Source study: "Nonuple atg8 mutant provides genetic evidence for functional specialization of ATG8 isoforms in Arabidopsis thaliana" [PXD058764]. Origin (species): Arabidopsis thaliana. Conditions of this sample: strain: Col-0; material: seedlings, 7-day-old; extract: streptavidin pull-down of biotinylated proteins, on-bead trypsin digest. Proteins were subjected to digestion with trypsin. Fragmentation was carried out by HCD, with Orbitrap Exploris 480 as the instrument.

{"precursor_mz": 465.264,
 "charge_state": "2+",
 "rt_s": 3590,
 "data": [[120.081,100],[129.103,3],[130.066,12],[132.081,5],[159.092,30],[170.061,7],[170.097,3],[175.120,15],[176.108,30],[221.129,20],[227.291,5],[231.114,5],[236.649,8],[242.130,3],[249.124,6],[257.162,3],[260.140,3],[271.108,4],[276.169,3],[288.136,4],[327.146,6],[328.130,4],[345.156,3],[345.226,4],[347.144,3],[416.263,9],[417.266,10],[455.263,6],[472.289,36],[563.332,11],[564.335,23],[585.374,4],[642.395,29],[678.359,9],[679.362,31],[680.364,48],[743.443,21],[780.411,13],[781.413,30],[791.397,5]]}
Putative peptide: WTGIPVTR - 99%
PTMs: none
Formula: C43H68N12O11
Precursor neutral mass: 928.513 Da
Stretches of unproven order: P5-V6
Peaks accounted for: 472.289 -> y4 | 159.092 -> imm(W) | 642.395 -> y6 | 743.443 -> y7 | 175.120 -> y1 | 236.649 -> y4²⁺ | 327.146 -> b3-H2O | 455.263 -> y4-NH3 | 288.136 -> b2 | 585.374 -> y5 | 260.140 -> a2 | 345.156 -> b3 | 276.169 -> y2